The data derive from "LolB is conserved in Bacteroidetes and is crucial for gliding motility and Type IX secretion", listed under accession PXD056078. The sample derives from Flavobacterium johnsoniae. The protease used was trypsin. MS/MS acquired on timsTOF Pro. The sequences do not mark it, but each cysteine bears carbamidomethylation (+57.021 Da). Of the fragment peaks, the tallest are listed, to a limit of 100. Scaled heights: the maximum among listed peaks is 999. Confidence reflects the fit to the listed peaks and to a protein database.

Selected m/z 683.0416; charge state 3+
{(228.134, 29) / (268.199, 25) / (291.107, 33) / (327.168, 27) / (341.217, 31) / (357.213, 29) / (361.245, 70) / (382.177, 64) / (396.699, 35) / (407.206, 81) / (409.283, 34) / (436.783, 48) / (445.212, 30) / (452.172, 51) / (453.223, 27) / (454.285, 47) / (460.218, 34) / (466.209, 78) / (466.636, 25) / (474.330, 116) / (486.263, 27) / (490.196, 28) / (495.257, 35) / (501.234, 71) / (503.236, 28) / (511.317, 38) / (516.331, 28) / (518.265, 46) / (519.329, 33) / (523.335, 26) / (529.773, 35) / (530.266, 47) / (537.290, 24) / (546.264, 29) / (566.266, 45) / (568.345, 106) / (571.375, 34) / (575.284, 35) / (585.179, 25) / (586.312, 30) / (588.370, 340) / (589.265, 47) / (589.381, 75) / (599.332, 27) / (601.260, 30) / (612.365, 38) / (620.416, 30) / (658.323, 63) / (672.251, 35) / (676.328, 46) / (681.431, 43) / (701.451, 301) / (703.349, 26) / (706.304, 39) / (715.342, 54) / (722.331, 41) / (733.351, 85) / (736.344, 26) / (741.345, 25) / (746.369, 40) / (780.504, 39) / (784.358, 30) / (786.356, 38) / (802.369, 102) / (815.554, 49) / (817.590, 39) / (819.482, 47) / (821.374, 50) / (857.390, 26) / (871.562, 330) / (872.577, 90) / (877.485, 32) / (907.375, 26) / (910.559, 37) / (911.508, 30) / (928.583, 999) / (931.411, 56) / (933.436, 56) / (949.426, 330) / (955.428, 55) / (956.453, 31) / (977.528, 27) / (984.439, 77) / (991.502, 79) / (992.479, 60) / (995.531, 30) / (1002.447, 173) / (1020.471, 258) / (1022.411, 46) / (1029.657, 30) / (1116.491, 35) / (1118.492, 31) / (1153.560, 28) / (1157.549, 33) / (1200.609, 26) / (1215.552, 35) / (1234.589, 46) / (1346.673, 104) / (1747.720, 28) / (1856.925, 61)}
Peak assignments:
mz,ion
928.58,y(9)
588.37,y(5)
949.43,b(10)
871.56,y(8)
701.45,y(6)
1020.47,b(11)
1002.45,b(11)-H2O
474.33,y(4)
1346.67,b(15)
802.37,b(9)-H2O
733.35,b(8)
361.25,y(3)
382.18,b(5)-H2O
658.32,b(7)-H2O
931.41,b(10)-H2O
715.34,b(8)-H2O
676.33,b(7)
910.56,y(9)-H2O
495.26,b(6)-H2O
1215.55,b(14)-H2O
341.22,internal LIN
911.51,y(18)++
995.53,y(20)++
228.13,internal IN
Likeliest peptide: GPASSLYGSEAVGGLINIITK - 0.99
Molecular formula: C91H151N23O30 | Mass error: +1.6 ppm | Intensity explained: 55% | Bond coverage: 12 of 20 | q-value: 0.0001 | Order not shown by the fragments: P2-A3, S4-Y7, S9-E10, G14-L15, I19-K21